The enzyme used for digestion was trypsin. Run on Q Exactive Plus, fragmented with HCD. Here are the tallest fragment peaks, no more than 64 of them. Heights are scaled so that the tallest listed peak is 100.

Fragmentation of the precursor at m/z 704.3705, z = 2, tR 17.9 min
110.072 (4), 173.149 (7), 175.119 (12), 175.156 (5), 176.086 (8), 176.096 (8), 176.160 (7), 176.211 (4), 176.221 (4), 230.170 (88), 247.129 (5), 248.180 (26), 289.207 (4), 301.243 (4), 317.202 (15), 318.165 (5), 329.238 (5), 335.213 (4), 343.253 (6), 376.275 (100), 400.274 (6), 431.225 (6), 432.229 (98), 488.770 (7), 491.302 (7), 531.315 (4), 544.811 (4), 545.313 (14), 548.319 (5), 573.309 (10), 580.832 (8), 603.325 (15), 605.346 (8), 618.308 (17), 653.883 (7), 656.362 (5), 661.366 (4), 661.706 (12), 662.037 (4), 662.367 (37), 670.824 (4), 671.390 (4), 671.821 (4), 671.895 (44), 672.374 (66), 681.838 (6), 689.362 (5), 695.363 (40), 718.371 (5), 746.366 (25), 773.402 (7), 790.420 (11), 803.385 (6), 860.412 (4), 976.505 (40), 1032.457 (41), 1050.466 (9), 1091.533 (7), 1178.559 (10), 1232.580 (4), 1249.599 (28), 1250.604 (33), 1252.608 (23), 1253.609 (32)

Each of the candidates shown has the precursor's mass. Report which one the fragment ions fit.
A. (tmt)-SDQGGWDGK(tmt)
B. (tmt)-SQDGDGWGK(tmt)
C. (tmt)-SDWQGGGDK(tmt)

C, namely (tmt)-SDWQGGGDK(tmt). Matched fragment ions of the b and y series: 8 for A, 4 for B and 15 for C.

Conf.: firm
Identified fragments: 230.170 (intact tag) | 289.207 (a1) | 317.202 (b1) | 376.275 (y1) | 432.229 (b2) | 491.302 (y2) | 548.319 (y3) | 605.346 (y4) | 618.308 (b3) | 662.367 (y5) | 695.363 (parent-H2O++) | 718.371 (a4) | 746.366 (b4) | 773.402 (y6-NH3) | 790.420 (y6) | 803.385 (b5) | 860.412 (b6) | 976.505 (y7) | 1032.457 (b8) | 1091.533 (y8)